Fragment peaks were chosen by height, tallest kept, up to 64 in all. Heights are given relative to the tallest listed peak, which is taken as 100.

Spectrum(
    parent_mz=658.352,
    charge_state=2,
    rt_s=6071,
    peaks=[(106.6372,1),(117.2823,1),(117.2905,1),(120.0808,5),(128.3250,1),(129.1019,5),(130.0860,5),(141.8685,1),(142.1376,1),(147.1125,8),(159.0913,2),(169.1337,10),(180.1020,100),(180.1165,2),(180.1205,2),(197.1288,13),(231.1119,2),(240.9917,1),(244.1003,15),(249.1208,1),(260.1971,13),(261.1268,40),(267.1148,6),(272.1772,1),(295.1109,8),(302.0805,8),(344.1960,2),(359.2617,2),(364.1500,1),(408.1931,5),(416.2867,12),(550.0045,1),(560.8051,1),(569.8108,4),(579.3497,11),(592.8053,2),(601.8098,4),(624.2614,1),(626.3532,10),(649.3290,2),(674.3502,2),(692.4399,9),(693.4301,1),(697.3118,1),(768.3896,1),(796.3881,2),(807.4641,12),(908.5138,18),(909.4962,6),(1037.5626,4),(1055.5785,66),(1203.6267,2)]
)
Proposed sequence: LM(+15.99)FTDLYGVIK (0.99)
Molecular formula: C62H98N12O17S
Calculated monoisotopic mass: 1314.6894 Da
Bonds covered: 10 of 10
Measured neutral mass: 1314.689 Da
Residues the ladder does not order: none
What each peak is: 1055.5785 = y9+; 261.1268 = b2+; 908.5138 = y8+; 197.1288 = b2-CH4SO+; 260.1971 = y2+; 416.2867 = y4+; 807.4641 = y7+; 579.3497 = y5+; 626.3532 = precursor-CH4SO++; 692.4399 = y6+; 147.1125 = y1+; 295.1109 = int. M(+15.99)F; 267.1148 = int. M(+15.99)F-CO; 130.0860 = y1-NH3+; 408.1931 = b3+; 120.0808 = imm. F; 129.1019 = y1-H2O+; 1037.5626 = y9-H2O+; 569.8108 = y10-CH4SO++; 601.8098 = y10++; 344.1960 = b3-CH4SO+; 592.8053 = y10-H2O++; 359.2617 = y3+; 364.1500 = int. FTD; 624.2614 = b5+

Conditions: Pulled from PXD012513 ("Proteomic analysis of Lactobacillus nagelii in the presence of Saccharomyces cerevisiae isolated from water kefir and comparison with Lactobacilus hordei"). Sample conditions: organism: Liquorilactobacillus hordei; strain: TMW 1.1822; material: whole culture cells; treatment: none (single culture); time: 10 hour; medium: water kefir medium. Digest: trypsin. Instrument and fragmentation method: Q Exactive HF, HCD.